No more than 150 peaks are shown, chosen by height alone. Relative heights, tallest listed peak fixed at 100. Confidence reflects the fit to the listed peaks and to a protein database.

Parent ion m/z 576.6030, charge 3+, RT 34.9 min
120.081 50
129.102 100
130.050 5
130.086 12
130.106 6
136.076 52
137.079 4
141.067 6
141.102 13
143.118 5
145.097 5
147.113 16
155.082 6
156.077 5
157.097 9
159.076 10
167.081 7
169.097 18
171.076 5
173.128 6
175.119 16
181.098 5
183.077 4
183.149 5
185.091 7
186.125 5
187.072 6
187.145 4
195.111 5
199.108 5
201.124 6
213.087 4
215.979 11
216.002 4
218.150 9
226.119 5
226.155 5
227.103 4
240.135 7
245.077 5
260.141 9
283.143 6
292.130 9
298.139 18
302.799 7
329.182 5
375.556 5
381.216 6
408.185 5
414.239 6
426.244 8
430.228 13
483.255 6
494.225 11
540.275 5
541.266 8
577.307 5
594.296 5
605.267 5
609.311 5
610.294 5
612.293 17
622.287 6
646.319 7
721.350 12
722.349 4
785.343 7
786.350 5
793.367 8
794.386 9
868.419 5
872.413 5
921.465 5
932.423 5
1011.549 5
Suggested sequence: GEKPAEPSFYQM(ox)EAK
Assignment confidence: near certain, 99%
Modifications: oxidation on M12 | Elemental formula: C76H114N18O26S | Theoretical neutral mass: 1726.7872 Da | Explained intensity: 55% | Bond coverage: 9 of 14 | Observed mass: 1726.787 Da | Order taken from the database: G1-E2, K3-A5, P7-S8, M12-E13
Labelled peaks:
  129.102 y1-H2O
  136.076 imm Y
  120.081 imm F
  298.139 b3-NH3
  612.293 b6
  147.113 y1
  430.228 y4-CH4SO
  721.350 y6-CH4SO
  130.086 y1-NH3
  494.225 y4
  159.076 a2
  218.150 y2
  785.343 y6
  130.106 y1-H2O M+1
  483.255 b5
  201.124 y2-NH3
  622.287 y5
  187.072 b2
  868.419 y7-CH4SO
  786.350 y6 M+1
  605.267 y5-NH3
  329.182 y3-H2O
  594.296 b6-H2O
  932.423 y7
  722.349 y6-CH4SO M+1
  137.079 imm Y M+1

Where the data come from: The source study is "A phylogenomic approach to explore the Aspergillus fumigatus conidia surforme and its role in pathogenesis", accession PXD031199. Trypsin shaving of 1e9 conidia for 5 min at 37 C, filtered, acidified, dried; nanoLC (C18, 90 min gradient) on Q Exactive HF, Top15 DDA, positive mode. Experimental condition: material: conidial surface peptides (trypsin shaving); medium: potato dextrose agar. The protein sample was treated with trypsin for digestion. The instrument was Q Exactive HF.